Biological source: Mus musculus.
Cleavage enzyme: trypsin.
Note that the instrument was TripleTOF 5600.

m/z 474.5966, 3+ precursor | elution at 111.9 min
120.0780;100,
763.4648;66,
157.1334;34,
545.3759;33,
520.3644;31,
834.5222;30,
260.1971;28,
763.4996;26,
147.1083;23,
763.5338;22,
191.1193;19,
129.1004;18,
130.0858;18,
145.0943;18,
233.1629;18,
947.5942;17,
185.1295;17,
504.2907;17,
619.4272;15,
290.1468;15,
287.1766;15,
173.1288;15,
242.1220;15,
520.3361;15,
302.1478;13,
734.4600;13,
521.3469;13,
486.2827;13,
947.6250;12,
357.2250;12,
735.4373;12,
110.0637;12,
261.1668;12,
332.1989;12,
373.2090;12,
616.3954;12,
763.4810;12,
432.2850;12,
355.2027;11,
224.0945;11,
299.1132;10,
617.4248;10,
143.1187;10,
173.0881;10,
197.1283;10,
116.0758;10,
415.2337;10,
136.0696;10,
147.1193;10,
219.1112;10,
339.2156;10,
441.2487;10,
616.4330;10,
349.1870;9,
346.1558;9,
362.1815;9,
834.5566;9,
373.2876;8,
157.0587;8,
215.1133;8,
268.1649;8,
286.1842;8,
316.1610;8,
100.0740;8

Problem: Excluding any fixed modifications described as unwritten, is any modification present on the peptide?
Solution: No, none to report.

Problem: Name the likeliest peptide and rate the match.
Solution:
1) ATSLNSNDVFILK (confidence 0.99)

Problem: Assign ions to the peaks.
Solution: 120.08 is imm F | 129.10 is y1-18 | 130.09 is y1-17 | 145.09 is a2 | 147.11 is y1 | 173.09 is b2 | 242.12 is b3-18 | 260.20 is y2 | 355.20 is b4-18 | 373.21 is b4 | 373.29 is y3 | 520.34 is y4 | 619.43 is y5 | 734.46 is y6

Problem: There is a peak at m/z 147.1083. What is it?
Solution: The ion y1 gives the peak at m/z 147.1083; it corresponds to the last residue (K), charge 1+.